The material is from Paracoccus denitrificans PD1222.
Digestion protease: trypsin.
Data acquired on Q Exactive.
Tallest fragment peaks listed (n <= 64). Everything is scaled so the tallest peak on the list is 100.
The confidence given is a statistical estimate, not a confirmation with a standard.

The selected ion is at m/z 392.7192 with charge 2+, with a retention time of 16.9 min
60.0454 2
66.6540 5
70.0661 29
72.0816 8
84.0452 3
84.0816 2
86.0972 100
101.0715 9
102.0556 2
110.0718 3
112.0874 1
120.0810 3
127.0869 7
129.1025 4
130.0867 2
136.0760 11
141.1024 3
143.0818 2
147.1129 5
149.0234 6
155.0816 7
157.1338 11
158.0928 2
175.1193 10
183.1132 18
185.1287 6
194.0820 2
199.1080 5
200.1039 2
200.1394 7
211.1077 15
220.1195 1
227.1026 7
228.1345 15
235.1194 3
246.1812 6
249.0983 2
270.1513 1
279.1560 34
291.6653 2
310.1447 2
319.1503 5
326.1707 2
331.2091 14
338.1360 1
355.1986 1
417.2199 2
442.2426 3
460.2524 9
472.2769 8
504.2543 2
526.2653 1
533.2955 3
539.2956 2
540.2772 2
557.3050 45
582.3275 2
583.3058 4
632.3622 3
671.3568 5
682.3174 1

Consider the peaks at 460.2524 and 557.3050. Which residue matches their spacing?
The match is proline (P): gap 97.0526, residue mass 97.0528.

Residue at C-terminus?
Arginine, i.e. R.

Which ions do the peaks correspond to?
y(1)+ = 175.12 | y(3)+ = 331.21 | y(4)+ = 460.25 | y(5)+ = 557.31 | y(5)++ = 279.16 | b(2)+ = 228.13 | y(1)-NH3+ = 158.09 | y(4)-H2O+ = 442.24 | y(5)-H2O+ = 539.30 | y(5)-NH3+ = 540.28 | y(5)-H2O++ = 270.15 | b(2)-NH3+ = 211.11 | a(2)+ = 200.14 | PE-CO internal = 199.11 | PE internal = 227.10 | P immonium = 70.07 | V immonium = 72.08 | E-H2O immonium = 84.05 | L/I immonium = 86.10 | E immonium = 102.06 | R-NH3 immonium = 112.09

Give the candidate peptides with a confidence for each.
LNPEGVR
ID confidence: confident
Other candidates: n/a

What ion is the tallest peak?
Ion: L/I immonium. m/z: 86.0972. Corresponds to the immonium ion of leucine or isoleucine.

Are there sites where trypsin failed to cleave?
Missed sites: 0.

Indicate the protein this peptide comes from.
Ppx/GppA phosphatase (Pden_1303, A1B1L4), residues 75 to 81.

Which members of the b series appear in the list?
b2.